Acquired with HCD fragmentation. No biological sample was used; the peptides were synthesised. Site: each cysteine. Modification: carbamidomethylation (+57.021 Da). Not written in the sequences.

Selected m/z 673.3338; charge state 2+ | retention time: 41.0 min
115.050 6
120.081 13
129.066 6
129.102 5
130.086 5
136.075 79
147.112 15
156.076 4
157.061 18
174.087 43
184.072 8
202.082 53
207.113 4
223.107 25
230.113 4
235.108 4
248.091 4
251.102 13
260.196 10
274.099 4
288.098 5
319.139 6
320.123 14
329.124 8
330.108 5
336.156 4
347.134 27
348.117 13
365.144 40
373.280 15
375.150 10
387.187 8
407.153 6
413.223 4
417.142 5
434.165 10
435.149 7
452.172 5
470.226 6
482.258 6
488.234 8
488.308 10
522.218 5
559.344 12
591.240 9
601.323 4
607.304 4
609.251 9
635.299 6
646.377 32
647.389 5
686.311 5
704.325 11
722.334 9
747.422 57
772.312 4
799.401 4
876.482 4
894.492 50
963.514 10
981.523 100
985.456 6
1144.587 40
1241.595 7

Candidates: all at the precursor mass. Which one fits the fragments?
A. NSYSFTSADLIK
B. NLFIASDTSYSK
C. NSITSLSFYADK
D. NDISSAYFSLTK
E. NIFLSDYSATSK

The answer is A, NSYSFTSADLIK. Matched b and y ions: 13 for A, 1 for B, 3 for C, 1 for D and 1 for E.

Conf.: 99%
Fragment annotation: 147.112 (y(1)), 260.196 (y(2)), 373.280 (y(3)), 488.308 (y(4)), 559.344 (y(5)), 646.377 (y(6)), 747.422 (y(7)), 894.492 (y(8)), 981.523 (y(9)), 1144.587 (y(10)), 202.082 (b(2)), 365.144 (b(3)), 452.172 (b(4)), 129.102 (y(1)-H2O), 130.086 (y(1)-NH3), 876.482 (y(8)-H2O), 963.514 (y(9)-H2O), 482.258 (y(9)-H2O++), 607.304 (y(11)-H2O++), 184.072 (b(2)-H2O), 347.134 (b(3)-H2O), 348.117 (b(3)-NH3), 434.165 (b(4)-H2O), 435.149 (b(4)-NH3), 174.087 (a(2)), 207.113 (internal SF-CO), 223.107 (internal SY-CO), 235.108 (internal SF), 251.102 (internal SY), 336.156 (internal SFT), 375.150 (internal TSAD), 387.187 (internal SADL), 120.081 (imm. F), 136.075 (imm. Y)